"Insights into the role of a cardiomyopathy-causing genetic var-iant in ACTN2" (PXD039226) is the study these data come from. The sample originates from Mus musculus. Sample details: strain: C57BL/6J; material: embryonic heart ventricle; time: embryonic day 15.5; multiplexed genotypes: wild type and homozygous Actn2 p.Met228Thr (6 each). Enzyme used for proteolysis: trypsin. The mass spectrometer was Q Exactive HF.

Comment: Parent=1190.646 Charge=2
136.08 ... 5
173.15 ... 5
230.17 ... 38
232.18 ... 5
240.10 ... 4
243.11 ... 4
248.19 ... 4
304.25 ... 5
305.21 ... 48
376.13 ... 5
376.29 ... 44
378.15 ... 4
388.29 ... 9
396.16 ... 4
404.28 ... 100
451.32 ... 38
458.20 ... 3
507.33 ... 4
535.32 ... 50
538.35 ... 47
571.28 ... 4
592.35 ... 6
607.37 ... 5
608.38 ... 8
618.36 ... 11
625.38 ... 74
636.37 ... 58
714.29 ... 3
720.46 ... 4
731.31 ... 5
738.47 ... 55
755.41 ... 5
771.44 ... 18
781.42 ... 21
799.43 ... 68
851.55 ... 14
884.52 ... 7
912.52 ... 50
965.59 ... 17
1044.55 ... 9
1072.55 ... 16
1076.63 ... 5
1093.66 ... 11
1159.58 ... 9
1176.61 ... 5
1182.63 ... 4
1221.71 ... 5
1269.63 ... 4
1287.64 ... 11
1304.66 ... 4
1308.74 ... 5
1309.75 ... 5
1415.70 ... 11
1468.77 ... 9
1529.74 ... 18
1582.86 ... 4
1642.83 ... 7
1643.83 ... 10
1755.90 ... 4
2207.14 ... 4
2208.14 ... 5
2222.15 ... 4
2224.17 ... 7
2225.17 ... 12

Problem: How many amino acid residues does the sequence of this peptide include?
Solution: Length: 15 residues.

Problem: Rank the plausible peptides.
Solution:
* [+304.2071]-VMTYIC[+57.0215]SQQNILSSK[+304.2071], very high, 99%

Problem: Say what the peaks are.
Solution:
y1	451.32
y2	538.35
y3	625.38
y4	738.47
y5	851.55
y6	965.59
y7	1093.66
y8	1221.71
y9	1308.74
y10	1468.77
b1	404.28
b2	535.32
b3	636.37
b4	799.43
b5	912.52
b6	1072.55
b7	1159.58
b8	1287.64
b9	1415.70
b10	1529.74
b11	1642.83
b12	1755.90
y3-H2O	607.37
y4-H2O	720.46
y7-NH3	1076.63
b3-H2O	618.36
b4-H2O	781.42
b8-H2O	1269.63
a1	376.29
a2	507.33
a3	608.38
a4	771.44
a5	884.52
a6	1044.55
int. QN	243.11
int. C[+57.0215]SQ	376.13
int. MTY-H2O	378.15
int. MTY	396.16
int. SQQN	458.20
imm. Y	136.08
intact tag	305.21
y9 13C	1309.75
b11 13C	1643.83